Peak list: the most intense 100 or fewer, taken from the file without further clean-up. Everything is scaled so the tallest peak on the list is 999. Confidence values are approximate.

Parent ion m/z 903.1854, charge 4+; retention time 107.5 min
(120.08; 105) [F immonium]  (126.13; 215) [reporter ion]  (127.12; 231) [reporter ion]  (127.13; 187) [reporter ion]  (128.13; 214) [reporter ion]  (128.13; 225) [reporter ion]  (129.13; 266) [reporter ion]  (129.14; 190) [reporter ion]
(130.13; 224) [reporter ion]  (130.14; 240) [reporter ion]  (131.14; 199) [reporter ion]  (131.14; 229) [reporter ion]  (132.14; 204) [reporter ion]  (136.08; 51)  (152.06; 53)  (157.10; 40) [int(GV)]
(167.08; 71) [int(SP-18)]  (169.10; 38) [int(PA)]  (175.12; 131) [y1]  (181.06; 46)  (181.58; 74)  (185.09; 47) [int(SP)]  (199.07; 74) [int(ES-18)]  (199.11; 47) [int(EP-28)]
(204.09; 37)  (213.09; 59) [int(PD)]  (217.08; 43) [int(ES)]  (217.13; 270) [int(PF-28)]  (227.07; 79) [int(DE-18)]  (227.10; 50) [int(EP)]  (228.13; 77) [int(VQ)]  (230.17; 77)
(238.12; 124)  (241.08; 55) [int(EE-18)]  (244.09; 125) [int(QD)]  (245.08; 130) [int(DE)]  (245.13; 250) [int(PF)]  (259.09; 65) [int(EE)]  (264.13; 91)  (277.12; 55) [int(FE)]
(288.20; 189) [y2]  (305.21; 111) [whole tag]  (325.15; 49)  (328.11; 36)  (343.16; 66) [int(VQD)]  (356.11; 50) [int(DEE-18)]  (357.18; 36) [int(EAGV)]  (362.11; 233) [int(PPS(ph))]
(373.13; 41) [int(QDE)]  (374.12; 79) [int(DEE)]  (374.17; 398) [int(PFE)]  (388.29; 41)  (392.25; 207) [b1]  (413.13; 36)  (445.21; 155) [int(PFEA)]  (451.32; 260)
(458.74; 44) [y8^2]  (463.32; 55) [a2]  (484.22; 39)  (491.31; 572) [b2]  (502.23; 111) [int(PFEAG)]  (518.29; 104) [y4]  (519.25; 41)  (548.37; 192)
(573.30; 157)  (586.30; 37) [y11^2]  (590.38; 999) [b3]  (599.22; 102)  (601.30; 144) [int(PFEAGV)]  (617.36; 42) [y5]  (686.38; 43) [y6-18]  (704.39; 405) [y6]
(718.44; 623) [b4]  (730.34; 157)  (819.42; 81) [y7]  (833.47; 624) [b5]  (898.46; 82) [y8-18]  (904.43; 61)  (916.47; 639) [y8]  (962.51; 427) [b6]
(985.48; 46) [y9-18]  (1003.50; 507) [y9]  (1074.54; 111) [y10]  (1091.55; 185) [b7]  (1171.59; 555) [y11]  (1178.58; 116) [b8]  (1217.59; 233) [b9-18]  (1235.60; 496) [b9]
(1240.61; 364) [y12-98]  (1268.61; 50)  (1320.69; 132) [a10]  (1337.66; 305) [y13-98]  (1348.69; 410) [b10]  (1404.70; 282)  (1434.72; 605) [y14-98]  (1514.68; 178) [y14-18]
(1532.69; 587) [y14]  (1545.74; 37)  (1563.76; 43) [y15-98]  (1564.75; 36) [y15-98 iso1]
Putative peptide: (tmtpro)-SVVQDEESGLPFEAGVEPPS(ph)PASPDSVTELR
Confidence: near certain
Monoisotopic mass: 3608.7096 Da; Precursor mass error: +0.8 ppm; Share of listed intensity explained: 88%; Backbone bonds with an ion: 21 of 30; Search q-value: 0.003; Protein match: Protein Niban 2 (Niban2, Q8R1F1); Residues whose order the peaks leave open: P11-E17, P18-S20, T28-E29

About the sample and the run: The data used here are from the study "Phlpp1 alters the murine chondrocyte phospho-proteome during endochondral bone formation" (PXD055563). The sample under study is from Mus musculus. Peptides were generated by digestion with trypsin. MS/MS acquired on Orbitrap Fusion Lumos.